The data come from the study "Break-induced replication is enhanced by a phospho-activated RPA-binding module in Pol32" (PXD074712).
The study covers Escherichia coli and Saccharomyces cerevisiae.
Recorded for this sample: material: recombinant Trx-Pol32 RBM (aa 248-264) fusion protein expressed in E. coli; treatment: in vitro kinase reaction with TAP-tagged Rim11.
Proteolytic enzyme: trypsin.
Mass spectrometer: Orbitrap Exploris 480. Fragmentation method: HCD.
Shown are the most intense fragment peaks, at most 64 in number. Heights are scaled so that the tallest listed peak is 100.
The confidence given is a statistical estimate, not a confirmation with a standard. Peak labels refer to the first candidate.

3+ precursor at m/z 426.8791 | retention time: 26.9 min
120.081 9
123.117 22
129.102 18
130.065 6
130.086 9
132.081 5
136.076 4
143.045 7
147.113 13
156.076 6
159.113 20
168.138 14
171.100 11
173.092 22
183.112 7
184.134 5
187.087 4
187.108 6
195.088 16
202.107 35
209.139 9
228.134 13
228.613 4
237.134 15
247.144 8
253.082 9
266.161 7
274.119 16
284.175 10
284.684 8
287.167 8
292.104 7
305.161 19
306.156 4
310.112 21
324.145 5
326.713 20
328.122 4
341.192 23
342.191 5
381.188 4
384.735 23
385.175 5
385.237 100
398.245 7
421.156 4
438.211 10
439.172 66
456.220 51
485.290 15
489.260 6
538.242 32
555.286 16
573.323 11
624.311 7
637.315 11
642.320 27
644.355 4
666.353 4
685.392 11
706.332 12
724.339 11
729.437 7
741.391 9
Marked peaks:
mz,ion
147.11,y1 +K
284.18,y2 +H
341.19,y3 +G
171.10,y3(2+)
456.22,y4 +D
228.61,y4(2+)
555.29,y5 +V
642.32,y6 +S
741.39,y7 +V
489.26,y9(2+) +HV
439.17,b3 +DWH
538.24,b4 +V
637.32,b5 +V
724.34,b6 +S
129.10,y1-18
130.09,y1-17
266.16,y2-18
438.21,y4-18
624.31,y6-18
421.16,b3-18
706.33,b6-18
274.12,a2
310.11,int. DGH
Rank 1: DWHVVSVDGHK, probability 99%
Modifications: none
Calculated monoisotopic mass: 1277.6153 Da
Mass error: +0.1 ppm
Bonds covered: 9 of 10
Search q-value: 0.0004
Protein's organism: Escherichia coli
Precursor neutral mass: 1277.615 Da
Termini: one end was not made by the enzyme
Order not fixed by the main ion series: D1-W2